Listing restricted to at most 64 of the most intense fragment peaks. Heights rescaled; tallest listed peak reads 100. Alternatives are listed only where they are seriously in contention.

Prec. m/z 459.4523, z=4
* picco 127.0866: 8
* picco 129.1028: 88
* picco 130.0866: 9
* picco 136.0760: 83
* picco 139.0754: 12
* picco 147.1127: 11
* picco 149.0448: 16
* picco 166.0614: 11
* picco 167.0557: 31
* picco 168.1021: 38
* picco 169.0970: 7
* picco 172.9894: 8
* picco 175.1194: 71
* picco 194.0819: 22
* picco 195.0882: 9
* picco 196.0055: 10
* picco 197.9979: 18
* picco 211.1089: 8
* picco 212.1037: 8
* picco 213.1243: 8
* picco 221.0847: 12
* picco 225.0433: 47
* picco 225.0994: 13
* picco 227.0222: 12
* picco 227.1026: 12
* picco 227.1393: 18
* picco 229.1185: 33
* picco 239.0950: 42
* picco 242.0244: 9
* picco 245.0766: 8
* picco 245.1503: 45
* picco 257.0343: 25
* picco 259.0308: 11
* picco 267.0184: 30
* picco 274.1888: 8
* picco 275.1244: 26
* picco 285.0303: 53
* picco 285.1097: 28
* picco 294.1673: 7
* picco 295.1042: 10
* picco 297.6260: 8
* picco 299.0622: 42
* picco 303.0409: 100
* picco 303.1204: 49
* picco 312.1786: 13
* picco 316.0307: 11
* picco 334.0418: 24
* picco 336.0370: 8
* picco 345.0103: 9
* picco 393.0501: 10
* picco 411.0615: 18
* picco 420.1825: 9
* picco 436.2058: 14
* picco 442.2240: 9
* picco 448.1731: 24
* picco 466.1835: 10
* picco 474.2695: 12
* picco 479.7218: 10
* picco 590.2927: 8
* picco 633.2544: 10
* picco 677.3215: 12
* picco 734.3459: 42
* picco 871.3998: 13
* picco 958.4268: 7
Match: (+27.99)-HHYAGGPESHGSMFHR, 0.90
Mods: formylation on the N-terminus; Chemical formula: C79H107N27O23S; Calculated monoisotopic mass: 1833.7754 Da; Precursor error: +2.6 ppm; Share of listed intensity explained: 33%; Source protein: Large ribosomal subunit protein uL3 (rplC, A0A0K2G9U3); Neutral mass: 1833.780 Da
Identified fragments: imm(Y) 136.08, b1 166.06, y1 175.12, int GGP 212.10, a2 275.12, b2-H2O 285.11, y2-H2O 294.17, b5++ 297.63, b2 303.12, y2 312.18, y7++ 436.21, y3-NH3 442.22, b3-H2O 448.17, b3 466.18, y8++ 479.72, y4 590.29, b6-H2O 633.25, y5 677.32, y6 734.35, y7 871.40, y8 958.43

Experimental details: Biological source: Nitrospira moscoviensis. Recorded for this sample: strain: M-1; genome: NZ_CP011801.1; material: cells; medium: NOB mineral salts medium with nitrite; setting: membrane bioreactor, steady state; extract: membrane protein fraction (DDM solubilised). The enzyme used for digestion was trypsin. Analysis was carried out on Q Exactive.